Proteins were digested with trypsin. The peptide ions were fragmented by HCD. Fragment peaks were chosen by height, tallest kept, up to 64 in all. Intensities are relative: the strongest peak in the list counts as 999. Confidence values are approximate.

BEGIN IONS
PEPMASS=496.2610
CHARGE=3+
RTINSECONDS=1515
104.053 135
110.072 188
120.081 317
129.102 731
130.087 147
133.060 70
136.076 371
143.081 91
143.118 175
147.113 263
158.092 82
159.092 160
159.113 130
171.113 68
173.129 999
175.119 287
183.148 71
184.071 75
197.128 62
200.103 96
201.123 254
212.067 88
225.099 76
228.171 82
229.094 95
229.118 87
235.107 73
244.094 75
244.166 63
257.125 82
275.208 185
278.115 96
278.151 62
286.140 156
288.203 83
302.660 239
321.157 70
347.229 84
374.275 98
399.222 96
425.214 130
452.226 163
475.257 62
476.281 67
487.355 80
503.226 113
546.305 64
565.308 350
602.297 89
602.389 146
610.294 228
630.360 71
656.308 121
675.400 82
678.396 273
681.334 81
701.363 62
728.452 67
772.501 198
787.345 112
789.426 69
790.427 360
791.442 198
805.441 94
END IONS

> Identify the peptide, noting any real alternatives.
HSSLANAQIINYR (confidence 90%)

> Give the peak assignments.
136.076	Y immonium
565.308	y4
175.119	y1
678.396	y5
610.294	b6
110.072	H immonium
452.226	y3
425.214	b4
158.092	y1-NH3
257.125	int ANA
681.334	b7
225.099	b2
321.157	y2-NH3
789.426	y6-NH3

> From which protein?
Clathrin heavy chain (EmuJ_000122200, A0A087VZ25), residues 145 to 157.